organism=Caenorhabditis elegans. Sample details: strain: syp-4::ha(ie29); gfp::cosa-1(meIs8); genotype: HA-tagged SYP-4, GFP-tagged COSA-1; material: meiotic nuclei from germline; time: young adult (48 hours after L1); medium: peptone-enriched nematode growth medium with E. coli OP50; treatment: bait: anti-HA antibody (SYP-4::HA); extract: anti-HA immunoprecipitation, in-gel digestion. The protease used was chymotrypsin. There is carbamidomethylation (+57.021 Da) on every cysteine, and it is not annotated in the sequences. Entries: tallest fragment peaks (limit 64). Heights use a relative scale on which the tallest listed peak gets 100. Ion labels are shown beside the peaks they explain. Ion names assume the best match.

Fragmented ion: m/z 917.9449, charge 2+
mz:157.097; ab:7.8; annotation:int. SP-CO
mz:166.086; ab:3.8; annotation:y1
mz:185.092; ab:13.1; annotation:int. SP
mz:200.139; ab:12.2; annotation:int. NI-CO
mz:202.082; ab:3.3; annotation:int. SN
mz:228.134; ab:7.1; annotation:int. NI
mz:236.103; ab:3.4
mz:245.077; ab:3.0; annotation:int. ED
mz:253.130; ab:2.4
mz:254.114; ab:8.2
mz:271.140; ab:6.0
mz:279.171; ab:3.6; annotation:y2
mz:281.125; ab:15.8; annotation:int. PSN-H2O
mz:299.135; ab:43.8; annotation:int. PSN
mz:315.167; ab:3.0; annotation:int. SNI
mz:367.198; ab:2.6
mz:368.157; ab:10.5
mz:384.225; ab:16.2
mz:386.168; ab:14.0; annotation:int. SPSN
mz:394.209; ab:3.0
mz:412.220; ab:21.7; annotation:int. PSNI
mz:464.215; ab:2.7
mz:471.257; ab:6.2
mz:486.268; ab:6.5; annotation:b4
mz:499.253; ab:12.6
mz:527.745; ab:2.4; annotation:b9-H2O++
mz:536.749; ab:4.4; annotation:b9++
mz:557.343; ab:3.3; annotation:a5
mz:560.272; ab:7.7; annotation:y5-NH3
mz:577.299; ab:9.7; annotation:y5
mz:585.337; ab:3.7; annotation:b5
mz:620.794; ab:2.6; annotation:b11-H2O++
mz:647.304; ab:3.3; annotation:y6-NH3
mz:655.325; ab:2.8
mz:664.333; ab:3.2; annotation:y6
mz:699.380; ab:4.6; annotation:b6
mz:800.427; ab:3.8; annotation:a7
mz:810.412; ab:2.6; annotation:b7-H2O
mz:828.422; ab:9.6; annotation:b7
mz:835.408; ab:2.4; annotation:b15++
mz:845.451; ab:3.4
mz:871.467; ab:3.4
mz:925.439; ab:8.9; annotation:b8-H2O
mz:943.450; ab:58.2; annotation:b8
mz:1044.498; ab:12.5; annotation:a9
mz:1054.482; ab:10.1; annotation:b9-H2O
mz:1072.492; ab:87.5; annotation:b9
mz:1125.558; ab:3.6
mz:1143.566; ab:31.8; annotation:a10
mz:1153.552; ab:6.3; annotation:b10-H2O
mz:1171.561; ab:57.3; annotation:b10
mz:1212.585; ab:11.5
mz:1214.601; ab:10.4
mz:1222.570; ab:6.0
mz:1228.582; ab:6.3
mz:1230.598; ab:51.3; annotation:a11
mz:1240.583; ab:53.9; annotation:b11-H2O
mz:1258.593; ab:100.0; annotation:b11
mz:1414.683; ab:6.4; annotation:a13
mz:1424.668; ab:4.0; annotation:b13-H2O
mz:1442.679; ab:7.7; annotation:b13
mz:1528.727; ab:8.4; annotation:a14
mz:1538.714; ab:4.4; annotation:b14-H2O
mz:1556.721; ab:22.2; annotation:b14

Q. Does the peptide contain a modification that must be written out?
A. No.

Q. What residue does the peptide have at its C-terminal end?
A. It is phenylalanine (F).

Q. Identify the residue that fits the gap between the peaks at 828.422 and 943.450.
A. Measured gap 115.028 versus residue mass 115.027: a match to aspartate (D).

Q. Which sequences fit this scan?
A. ESIRVNEDEVSPSNIF
Chance of being right: 99%
Lower-ranked matches: -

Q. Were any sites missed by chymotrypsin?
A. Missed cleavages: none.

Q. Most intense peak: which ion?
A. The signal at m/z 1258.593 is annotated b11: the first 11 residues (ESIRVNEDEVS), charge 1+.

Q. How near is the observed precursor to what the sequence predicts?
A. The calculated m/z comes out at 917.9445, for an error of +0.4 ppm.